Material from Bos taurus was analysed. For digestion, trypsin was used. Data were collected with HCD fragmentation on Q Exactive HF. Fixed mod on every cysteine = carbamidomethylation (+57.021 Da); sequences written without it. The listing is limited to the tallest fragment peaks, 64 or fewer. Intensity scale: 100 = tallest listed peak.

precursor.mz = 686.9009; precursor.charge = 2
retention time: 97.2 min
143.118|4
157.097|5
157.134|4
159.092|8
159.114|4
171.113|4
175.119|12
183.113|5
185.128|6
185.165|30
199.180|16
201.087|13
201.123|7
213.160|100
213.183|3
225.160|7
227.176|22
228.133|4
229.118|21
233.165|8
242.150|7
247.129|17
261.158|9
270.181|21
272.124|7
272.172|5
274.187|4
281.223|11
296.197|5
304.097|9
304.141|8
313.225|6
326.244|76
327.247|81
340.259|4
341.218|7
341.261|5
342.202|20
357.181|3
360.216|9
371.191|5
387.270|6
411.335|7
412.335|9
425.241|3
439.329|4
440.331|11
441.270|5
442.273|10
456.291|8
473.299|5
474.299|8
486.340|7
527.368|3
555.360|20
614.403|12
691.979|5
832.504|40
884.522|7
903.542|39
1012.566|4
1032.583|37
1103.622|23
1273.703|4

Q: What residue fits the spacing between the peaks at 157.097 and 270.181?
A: The residue mass of leucine or isoleucine (L/I) is 113.084, which matches the gap of 113.084.

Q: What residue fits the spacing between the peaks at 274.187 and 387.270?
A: Between the peaks lies a gap of 113.083, matching leucine or isoleucine (L/I), for which the residue mass is 113.084.

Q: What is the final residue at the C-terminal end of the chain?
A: It is arginine (R).

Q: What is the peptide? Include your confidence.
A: VGLAEAFAQVLVR
Estimated confidence: confident

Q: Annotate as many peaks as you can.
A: 157.097 b2, 175.119 y1, 242.150 internal GLA, 270.181 b3, 272.124 internal AEA, 274.187 y2, 313.225 a4, 341.218 b4, 371.191 internal GLAE, 387.270 y3, 486.340 y4, 614.403 y5, 832.504 y7, 903.542 y8, 1032.583 y9, 1103.622 y10

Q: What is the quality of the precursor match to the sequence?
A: Calculated m/z 686.9010 implies an error of -0.1 ppm.

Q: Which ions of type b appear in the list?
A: b2, b3 and b4.

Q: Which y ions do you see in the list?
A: y1, y2, y3, y4, y5, y7, y8, y9 and y10.

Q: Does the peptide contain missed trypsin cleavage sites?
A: None were missed.